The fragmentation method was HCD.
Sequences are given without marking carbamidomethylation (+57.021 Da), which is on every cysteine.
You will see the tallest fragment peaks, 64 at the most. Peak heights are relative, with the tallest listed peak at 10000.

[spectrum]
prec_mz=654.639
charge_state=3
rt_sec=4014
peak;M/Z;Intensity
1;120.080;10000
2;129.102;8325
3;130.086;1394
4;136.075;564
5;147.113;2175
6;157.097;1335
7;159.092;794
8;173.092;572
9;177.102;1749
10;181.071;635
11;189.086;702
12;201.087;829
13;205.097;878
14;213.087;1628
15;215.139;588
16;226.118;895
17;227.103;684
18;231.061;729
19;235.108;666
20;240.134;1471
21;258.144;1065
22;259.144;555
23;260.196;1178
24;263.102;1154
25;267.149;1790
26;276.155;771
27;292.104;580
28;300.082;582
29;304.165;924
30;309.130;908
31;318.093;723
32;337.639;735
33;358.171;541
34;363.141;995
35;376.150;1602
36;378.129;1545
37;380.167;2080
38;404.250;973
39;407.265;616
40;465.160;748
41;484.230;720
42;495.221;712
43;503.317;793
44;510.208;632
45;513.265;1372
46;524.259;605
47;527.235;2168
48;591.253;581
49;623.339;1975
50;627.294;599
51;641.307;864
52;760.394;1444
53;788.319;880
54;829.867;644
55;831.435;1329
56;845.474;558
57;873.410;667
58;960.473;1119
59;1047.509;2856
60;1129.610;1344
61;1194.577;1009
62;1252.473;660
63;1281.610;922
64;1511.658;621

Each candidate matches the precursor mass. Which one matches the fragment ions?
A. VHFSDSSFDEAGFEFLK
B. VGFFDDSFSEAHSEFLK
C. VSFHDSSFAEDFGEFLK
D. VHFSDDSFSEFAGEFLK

B
The counts of b and y ions that match are 3 for A, 16 for B, 3 for C and 4 for D.

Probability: 0.99
Marked peaks: 120.080 imm. F; 129.102 a2; 130.086 y1-NH3; 147.113 y1; 157.097 b2; 173.092 internal EA-CO; 177.102 internal GF-CO; 201.087 internal EA; 205.097 internal GF; 231.061 internal DD; 235.108 internal SF; 260.196 y2; 263.102 internal FD; 300.082 internal DDS-H2O; 304.165 b3; 318.093 internal DDS; 378.129 internal FDD; 407.265 y3; 465.160 internal FDDS; 524.259 y9 2+; 623.339 y5; 641.307 y11 2+; 760.394 y6; 829.867 y14 2+; 831.435 y7; 960.473 y8; 1047.509 y9; 1194.577 y10; 1281.610 y11; 1511.658 y13